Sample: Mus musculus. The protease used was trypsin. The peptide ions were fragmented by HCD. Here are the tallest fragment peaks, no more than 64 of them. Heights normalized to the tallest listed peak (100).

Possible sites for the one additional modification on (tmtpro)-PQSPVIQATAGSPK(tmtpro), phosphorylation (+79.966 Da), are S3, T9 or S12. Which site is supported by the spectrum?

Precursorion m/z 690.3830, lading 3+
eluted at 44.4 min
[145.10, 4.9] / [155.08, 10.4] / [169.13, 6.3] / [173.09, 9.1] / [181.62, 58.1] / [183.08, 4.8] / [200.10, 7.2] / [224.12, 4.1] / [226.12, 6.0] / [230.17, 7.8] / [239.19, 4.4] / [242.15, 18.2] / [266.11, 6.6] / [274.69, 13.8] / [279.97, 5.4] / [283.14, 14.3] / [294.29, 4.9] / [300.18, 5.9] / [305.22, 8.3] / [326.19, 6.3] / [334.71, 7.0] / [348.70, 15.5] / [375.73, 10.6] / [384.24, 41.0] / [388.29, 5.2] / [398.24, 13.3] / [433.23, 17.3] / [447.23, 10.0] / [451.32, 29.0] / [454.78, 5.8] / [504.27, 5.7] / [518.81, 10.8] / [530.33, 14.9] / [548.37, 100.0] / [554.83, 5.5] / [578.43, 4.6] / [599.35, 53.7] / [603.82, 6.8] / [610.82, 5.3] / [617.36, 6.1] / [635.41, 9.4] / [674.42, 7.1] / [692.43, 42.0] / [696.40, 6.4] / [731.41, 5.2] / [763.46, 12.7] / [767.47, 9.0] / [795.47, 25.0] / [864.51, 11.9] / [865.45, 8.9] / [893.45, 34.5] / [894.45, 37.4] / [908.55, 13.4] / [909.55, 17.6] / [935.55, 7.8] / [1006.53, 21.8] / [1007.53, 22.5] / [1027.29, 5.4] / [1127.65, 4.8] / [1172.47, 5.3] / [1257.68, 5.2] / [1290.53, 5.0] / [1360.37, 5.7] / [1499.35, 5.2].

The answer is S3, corresponding to (tmtpro)-PQS(ph)PVIQATAGSPK(tmtpro). Evidence: y6 at 864.51, b5 at 893.45 and b6 at 1006.53. Fits S3. Does not fit T9. When tested against y4 at 692.43, b5 at 893.45 and b6 at 1006.53, the placement at S3 holds and the placement at S12 does not.

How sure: 99%
Explained peaks: 145.10 -> int. AT-CO, 155.08 -> int. AT-H2O, 173.09 -> int. AT, 200.10 -> int. QA, 242.15 -> int. IQ, 274.69 -> y2²⁺, 305.22 -> intact tag, 451.32 -> y1, 530.33 -> b2, 548.37 -> y2, 599.35 -> b3-H3PO4, 635.41 -> y3, 674.42 -> y4-H2O, 692.43 -> y4, 696.40 -> b4-H3PO4, 763.46 -> y5, 795.47 -> b5-H3PO4, 864.51 -> y6, 865.45 -> a5, 893.45 -> b5, 894.45 -> b5+i, 908.55 -> b6-H3PO4, 935.55 -> y7, 1006.53 -> b6, 1007.53 -> b6+i